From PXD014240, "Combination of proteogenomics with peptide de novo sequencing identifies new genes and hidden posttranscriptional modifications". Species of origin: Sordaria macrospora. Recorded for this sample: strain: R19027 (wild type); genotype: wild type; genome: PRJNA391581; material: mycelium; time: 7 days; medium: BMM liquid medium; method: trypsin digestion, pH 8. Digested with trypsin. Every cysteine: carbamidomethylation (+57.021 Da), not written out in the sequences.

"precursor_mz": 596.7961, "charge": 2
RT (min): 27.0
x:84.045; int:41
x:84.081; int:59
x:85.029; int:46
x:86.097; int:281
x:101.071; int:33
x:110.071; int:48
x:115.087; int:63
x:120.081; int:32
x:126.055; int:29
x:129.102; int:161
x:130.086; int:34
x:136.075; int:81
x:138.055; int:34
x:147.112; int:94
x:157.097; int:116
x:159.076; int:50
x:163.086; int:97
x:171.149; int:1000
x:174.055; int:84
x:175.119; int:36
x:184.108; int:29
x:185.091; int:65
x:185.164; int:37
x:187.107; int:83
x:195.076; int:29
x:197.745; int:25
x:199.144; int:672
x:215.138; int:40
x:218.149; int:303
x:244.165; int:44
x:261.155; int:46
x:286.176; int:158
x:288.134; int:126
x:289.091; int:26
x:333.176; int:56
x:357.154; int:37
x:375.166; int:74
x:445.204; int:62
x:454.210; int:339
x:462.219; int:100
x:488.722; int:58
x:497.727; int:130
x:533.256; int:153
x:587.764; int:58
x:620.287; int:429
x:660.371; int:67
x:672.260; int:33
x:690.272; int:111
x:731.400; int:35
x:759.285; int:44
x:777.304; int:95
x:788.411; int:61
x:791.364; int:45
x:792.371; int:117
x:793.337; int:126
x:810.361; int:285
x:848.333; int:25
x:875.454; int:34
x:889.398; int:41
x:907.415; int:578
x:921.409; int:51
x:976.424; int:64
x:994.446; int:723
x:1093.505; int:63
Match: VVSPW(kyn)SAEDAK 0.90
PTMs: oxidation to kynurenine on W5
Molecular formula: C52H81N13O19
Monoisotopic mass: 1191.5772 Da
Precursor mass error: +0.4 ppm
Bonds covered: 10 of 10
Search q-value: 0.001
Observed mass: 1191.578 Da
Order not shown by the fragments: none
Peak labels: 84.045: Imm-E-H2O; 84.081: Imm-K-NH3; 129.102: y1-H2O; 130.086: y1-NH3; 147.112: y1; 157.097: internal-SP-CO; 159.076: internal-SA; 171.149: a2; 185.091: internal-SP; 187.107: internal-VS; 199.144: b2; 218.149: y2; 286.176: b3; 288.134: internal-PW(kyn); 333.176: y3; 357.154: internal-SPW(kyn)-H2O; 375.166: internal-SPW(kyn); 445.204: y8-H2O++; 454.210: y8++; 462.219: y4; 488.722: y9-H2O++; 497.727: y9++; 533.256: y5; 620.287: y6; 690.272: internal-PW(kyn)SAED; 793.337: y7-NH3; 810.361: y7; 889.398: y8-H2O; 907.415: y8; 994.446: y9; 1093.505: y10